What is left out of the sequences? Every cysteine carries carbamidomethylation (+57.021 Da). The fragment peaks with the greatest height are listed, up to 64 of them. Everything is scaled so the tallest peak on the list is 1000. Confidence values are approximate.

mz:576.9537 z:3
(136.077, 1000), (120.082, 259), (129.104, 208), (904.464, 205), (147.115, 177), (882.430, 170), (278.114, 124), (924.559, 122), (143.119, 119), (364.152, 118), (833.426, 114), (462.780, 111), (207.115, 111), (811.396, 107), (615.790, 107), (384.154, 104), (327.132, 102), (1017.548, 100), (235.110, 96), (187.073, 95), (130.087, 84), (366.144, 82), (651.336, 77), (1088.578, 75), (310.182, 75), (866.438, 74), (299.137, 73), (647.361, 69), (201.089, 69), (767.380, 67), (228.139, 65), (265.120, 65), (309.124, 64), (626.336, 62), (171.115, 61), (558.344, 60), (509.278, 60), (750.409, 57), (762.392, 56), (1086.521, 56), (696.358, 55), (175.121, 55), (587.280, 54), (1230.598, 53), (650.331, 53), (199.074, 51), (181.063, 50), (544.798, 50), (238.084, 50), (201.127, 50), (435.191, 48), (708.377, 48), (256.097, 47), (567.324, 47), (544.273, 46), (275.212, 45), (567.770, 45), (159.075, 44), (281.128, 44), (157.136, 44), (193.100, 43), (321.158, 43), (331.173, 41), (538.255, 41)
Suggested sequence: GGYAEYALAADHTVYK [secure]
Modifications: none; Calculated monoisotopic mass: 1727.8155 Da; Precursor mass error: +13.7 ppm; Share of listed intensity explained: 43%; Bonds covered: 10 of 15; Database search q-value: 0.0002; Organism: Homo sapiens; Peptide ends: one end was not made by the enzyme; Order taken from the database: G1-Y3, A4-E5, H12-V14
Ion assignments: 147.115 y1 +K | 310.182 y2 +Y | 647.361 y5 +HTV | 762.392 y6 +D | 833.426 y7 +A | 904.464 y8 +A | 1017.548 y9 +L | 509.278 y9^2 | 1088.578 y10 +A | 544.798 y10^2 | 626.336 y11^2 +Y | 278.114 b3 +GGY | 129.104 y1-18 | 130.087 y1-17 | 364.152 internal-YAE | 435.191 internal-AEYA | 136.077 imm(Y)

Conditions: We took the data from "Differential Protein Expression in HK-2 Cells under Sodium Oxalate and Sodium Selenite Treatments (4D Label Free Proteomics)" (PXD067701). The sample analysed here came from Homo sapiens. Protein cleavage by trypsin. Spectra were acquired by HCD fragmentation; the instrument was Q Exactive.